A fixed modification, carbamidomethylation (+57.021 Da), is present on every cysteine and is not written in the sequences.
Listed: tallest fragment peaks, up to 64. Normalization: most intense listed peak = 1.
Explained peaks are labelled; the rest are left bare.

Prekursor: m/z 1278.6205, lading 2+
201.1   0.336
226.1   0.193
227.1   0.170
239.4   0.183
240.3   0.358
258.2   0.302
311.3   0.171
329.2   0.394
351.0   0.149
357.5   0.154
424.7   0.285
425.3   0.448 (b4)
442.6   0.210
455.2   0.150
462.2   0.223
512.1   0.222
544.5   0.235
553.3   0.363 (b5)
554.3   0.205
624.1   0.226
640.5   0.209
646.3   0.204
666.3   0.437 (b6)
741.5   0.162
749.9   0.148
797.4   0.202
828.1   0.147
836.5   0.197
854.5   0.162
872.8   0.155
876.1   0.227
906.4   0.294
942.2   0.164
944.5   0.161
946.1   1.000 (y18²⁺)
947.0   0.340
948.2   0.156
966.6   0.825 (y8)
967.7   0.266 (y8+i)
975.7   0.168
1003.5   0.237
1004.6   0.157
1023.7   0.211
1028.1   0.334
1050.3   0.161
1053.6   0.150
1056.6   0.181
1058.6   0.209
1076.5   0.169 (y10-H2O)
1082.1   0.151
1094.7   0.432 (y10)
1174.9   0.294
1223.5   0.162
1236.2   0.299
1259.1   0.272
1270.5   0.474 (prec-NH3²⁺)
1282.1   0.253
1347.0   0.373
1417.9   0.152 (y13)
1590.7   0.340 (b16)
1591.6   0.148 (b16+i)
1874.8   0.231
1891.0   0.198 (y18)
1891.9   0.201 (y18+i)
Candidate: (pyro)-QLAEQIPSTTSADHGAPFAEIFSR 0.90
Mods: cyclisation to pyroglutamate on the N-terminus; Elemental formula: C113H170N30O38; Error: -1.1 ppm; Share of listed intensity explained: 33%; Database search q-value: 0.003; From protein: Methenyltetrahydromethanopterin cyclohydrolase (mch, A0A1P8QVI0); Protein positions: 256-279; Measured neutral mass: 2555.226 Da

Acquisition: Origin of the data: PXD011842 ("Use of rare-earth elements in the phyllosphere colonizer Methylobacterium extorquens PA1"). The biological material was derived from Methylorubrum extorquens PA1. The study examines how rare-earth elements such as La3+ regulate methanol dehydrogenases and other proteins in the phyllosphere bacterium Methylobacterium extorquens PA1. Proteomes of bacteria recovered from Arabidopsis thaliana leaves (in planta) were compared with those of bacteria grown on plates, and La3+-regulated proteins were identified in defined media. Experimental condition: strain: PA1; material: bacterial cells. The proteins had been digested by trypsin. Measured on Orbitrap Fusion (HCD). Fragment m/z values are accurate only to about 0.5.